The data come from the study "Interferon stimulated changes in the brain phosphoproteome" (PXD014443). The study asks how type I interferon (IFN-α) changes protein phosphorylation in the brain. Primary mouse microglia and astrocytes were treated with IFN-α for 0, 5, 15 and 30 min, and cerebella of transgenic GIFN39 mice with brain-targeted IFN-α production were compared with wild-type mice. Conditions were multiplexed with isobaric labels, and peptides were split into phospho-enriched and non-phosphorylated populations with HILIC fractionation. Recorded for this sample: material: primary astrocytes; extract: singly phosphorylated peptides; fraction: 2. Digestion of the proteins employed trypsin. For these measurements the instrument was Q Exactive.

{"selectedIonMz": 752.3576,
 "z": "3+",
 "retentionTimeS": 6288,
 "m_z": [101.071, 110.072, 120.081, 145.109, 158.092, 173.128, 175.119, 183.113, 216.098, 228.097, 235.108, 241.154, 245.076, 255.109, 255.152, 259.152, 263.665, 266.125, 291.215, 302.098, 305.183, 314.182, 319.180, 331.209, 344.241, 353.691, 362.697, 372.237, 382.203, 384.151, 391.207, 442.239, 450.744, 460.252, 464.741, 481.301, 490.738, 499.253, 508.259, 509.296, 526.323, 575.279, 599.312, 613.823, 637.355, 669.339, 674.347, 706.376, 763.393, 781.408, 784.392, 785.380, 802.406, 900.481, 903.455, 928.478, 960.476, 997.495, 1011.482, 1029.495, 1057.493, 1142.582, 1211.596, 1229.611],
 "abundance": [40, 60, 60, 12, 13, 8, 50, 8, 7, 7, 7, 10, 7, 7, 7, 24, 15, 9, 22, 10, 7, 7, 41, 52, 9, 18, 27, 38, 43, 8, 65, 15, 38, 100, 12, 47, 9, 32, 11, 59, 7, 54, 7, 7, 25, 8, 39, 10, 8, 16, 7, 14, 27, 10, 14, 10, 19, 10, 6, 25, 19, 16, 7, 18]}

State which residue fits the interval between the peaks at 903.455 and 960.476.
The gap is 57.021, which matches glycine (G), residue mass 57.021.

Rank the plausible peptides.
[iTRAQ4plex]-NLHQSGFSLS[Phospho]GTQVDEGVR
Match confidence: near certain

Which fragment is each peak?
101.07,Imm-Q
110.07,Imm-H
120.08,Imm-F
145.11,intact tag
158.09,y1-NH3+
175.12,y1+
216.10,internal QS
235.11,internal FS
245.08,internal DE
255.15,b3++
259.15,b1+
266.13,internal HQ
302.10,internal DEG
314.18,y3-NH3+
319.18,b4++
331.21,y3+
344.24,a2+
353.69,b5-H2O++
362.70,b5++
372.24,b2+
382.20,b6-H2O++
391.21,b6++
442.24,y4-H2O+
460.25,y4+
464.74,b7++
481.30,a3+
499.25,b8-H2O++
508.26,b8++
509.30,b3+
575.28,y5+
599.31,b10-H3PO4++
637.36,b4+
674.35,y6+
706.38,b5-H2O+
763.39,b6-H2O+
781.41,b6+
784.39,y7-H2O+
785.38,y7-NH3+
802.41,y7+
900.48,a7+
903.46,y8+
928.48,b7+
960.48,y9+
997.50,b8-H2O+
1029.50,y10-H3PO4+
1142.58,y11-H3PO4+
1229.61,y12-H3PO4+

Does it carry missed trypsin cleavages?
Zero.

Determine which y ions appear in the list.
y1, y3, y4, y5, y6, y7, y8 and y9.

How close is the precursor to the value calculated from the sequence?
The deviation from the calculated m/z of 752.3573 is +0.4 ppm.

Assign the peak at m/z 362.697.
That peak, m/z 362.697, is b5++: the first 5 residues (NLHQS), charge 2+.